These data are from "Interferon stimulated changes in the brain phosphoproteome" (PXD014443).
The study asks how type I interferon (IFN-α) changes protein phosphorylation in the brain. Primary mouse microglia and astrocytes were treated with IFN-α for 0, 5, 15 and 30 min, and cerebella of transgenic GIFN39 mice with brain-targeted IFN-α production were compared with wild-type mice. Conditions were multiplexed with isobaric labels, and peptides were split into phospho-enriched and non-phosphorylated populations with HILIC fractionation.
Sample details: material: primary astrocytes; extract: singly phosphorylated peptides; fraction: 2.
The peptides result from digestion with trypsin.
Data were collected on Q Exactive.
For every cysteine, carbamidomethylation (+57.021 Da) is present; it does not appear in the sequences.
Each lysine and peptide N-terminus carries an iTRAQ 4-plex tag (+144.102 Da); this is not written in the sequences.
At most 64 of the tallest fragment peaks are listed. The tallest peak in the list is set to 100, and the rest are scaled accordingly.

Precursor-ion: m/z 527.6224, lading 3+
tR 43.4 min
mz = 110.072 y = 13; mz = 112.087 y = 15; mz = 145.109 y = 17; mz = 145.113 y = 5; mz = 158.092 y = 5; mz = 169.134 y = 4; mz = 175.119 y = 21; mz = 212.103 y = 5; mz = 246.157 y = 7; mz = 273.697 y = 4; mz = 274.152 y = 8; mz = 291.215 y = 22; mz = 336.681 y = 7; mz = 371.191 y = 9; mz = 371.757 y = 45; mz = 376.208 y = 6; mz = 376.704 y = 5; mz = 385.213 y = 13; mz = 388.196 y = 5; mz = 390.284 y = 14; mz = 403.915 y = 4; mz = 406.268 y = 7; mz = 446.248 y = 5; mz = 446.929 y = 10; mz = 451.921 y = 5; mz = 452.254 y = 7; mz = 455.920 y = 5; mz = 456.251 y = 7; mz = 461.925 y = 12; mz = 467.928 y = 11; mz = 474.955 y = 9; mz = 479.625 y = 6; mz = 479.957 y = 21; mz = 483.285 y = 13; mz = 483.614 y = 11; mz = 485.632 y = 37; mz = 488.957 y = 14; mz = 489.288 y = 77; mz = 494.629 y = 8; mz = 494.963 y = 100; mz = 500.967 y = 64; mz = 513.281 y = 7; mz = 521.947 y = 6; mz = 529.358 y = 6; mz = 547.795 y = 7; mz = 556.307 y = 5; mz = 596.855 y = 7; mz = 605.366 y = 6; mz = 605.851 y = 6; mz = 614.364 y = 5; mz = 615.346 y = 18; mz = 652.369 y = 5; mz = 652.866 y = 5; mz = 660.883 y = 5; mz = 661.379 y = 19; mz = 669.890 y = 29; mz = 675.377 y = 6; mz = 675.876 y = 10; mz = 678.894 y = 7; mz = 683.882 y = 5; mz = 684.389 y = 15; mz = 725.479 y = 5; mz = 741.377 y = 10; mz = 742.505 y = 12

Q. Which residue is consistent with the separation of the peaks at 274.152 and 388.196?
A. Observed difference: 114.044. Matching residue: asparagine (N). Residue mass: 114.043.

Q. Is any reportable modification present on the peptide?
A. Yes, the peptide is modified: phosphorylation on S5.

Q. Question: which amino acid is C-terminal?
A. K, lysine.

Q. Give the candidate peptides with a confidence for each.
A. ENQRS(ph)PVRVK (99%)

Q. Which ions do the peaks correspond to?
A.
ion	m/z
parent-H3PO4+++	494.96
y5++	371.76
y1	291.22
tag ion	145.11
imm R-NH3	112.09
y2	390.28
y5	742.51
b5-H3PO4	741.38
b5-H3PO4++	371.19
b1	274.15
y6-H3PO4++	406.27
b4++	336.68
a1	246.16
parent-NH3+++	521.95
y3-NH3	529.36
y9-H3PO4++	605.37
y6-H2O++	446.25
b2	388.20
y5-NH3	725.48
y3++	273.70

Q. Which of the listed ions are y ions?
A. y1, y2, y3 and y5.

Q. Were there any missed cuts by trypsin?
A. 2 (after R4 and R8).